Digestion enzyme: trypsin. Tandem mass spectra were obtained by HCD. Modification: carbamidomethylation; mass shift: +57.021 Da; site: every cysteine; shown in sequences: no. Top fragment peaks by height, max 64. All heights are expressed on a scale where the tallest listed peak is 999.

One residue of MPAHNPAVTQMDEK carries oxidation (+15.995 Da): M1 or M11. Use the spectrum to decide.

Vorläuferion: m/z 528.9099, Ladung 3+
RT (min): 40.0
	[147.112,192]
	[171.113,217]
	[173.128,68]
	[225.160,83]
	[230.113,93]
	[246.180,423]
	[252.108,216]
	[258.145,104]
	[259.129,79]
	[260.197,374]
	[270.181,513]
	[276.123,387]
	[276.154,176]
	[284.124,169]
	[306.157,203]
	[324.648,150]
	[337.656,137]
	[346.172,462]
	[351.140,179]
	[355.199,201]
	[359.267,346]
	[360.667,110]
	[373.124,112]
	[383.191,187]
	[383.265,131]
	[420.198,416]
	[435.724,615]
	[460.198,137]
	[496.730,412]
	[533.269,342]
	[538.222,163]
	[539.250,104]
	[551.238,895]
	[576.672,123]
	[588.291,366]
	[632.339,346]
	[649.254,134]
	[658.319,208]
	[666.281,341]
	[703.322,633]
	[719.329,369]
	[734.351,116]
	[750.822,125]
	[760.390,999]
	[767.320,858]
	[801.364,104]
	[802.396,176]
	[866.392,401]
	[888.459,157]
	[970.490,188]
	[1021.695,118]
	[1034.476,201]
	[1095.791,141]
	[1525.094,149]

The fragment evidence, b5 at 551.238, y6 at 767.320 and y7 at 866.392, agrees with M11 but not with M1. The modification is placed on M11, which gives MPAHNPAVTQM[Oxidation]DEK.

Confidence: 99%
Marked peaks: {"y1": 147.112, "y2-H2O": 258.145, "y2-NH3": 259.129, "b5++": 276.123, "y2": 276.154, "internal PAH": 306.157, "b6++": 324.648, "internal PAHN": 420.198, "y4": 538.222, "b5": 551.238, "internal PAHNPA": 588.291, "y5-NH3": 649.254, "y5": 666.281, "y6-CH4SO": 703.322, "b7": 719.329, "y6": 767.320, "b8-NH3": 801.364, "y7-CH4SO": 802.396, "y7": 866.392, "y9": 1034.476}